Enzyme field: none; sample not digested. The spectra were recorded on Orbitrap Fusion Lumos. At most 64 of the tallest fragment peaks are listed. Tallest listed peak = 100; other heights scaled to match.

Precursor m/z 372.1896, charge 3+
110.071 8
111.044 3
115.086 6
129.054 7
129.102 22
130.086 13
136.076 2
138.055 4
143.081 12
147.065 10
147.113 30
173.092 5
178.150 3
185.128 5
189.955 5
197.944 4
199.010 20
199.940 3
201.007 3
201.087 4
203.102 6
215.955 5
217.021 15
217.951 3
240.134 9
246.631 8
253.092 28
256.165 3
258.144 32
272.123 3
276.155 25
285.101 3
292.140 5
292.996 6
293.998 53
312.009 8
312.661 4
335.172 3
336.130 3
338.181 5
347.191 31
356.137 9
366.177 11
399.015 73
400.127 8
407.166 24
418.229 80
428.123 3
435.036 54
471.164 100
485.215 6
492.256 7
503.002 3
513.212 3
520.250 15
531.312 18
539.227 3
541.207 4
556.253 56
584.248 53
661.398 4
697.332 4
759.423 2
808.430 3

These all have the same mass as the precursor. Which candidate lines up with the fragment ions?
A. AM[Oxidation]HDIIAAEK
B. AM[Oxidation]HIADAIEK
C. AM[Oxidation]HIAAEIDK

Answer: A
Matching b and y ions: 10 for A, 4 for B and 3 for C.

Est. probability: 0.99
Matched peaks: immonium H at 110.07, int. AA-CO at 115.09, y1-H2O at 129.10, y1-NH3 at 130.09, int. AA at 143.08, y1 at 147.11, int. AE-CO at 173.09, int. IA at 185.13, int. AE at 201.09, int. HD at 253.09, int. IAA at 256.17, y2-H2O at 258.14, int. AAE at 272.12, y2 at 276.16, int. M[Oxidation]H at 285.10, b3-CH4SO at 292.14, y3 at 347.19, b3 at 356.14, int. HDI at 366.18, int. M[Oxidation]HD at 400.13, b4-CH4SO at 407.17, y4 at 418.23, b4 at 471.16, int. M[Oxidation]HDI at 513.21, b5-CH4SO at 520.25, y5 at 531.31, a5 at 556.25, b5 at 584.25, b6 at 697.33, y7 at 759.42